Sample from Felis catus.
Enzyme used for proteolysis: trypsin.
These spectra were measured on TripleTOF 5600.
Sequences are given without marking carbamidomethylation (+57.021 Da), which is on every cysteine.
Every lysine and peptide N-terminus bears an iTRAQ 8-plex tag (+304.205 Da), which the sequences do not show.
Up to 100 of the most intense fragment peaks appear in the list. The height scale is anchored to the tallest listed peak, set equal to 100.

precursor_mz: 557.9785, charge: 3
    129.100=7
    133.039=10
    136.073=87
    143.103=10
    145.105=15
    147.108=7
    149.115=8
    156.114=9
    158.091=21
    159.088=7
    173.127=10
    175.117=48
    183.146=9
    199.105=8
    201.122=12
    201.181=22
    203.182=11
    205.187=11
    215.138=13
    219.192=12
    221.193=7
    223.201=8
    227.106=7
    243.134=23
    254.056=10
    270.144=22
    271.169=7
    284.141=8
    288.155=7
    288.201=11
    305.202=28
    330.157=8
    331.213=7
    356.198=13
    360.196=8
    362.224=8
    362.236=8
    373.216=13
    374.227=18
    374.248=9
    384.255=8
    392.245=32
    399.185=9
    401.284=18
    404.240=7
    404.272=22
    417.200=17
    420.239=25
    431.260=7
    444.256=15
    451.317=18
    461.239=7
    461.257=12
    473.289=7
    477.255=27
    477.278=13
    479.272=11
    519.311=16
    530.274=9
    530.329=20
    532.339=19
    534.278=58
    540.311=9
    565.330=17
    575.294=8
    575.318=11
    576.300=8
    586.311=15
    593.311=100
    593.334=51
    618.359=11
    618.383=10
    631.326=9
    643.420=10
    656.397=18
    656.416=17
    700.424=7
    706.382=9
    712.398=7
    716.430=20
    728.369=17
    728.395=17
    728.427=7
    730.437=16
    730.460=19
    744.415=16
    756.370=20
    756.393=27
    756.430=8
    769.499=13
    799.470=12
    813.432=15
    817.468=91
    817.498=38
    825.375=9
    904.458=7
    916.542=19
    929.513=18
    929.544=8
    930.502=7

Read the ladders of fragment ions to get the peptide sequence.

With m/z 557.9785 and charge 3+, the precursor has a neutral mass of 1670.914 Da.

y series, reading in from the C-terminus, initial value water plus a proton (19.018):
y1 175.117: +156.099 = R
y2 288.201: +113.084 = L/I
y3 401.284: +113.083 = L/I
y4 530.329: +129.045 = E
y5 643.420: +113.091 = L/I
y6 730.437: +87.017 = S
y7 817.468: +87.031 = S
y8 916.542: +99.074 = V
The gap from the last y ion to the whole peptide (MH+) is 755.38, which corresponds to a gap, not read here

Reading the b ions from the N-terminus, with a proton (1.007) as the start:
b1 392.245: +391.238 = S with the terminal +304.21
b2 479.272: +87.027 = S
b3 593.311: +114.039 = N
b4 756.393: +163.082 = Y

SSNYVSSLEILR matches; calculated mass 1670.915 Da. Caveat: nothing in these steps tells L from I.

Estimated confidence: secure
Fragment assignments: y1 (175.117), y2 (288.201), y3 (401.284), y4 (530.329), y5 (643.420), y6 (730.437), y7 (817.468), y8 (916.542), y9 2+ (540.311), b1 (392.245), b2 (479.272), b3 (593.311), b4 (756.393), y1-NH3 (158.091), y3-NH3 (384.255), y7-H2O (799.470), b2-H2O (461.257), b3-H2O (575.318), b3-NH3 (576.300), a3 (565.330), internal SSL-H2O (270.144), internal SSL (288.155), imm Y (136.073)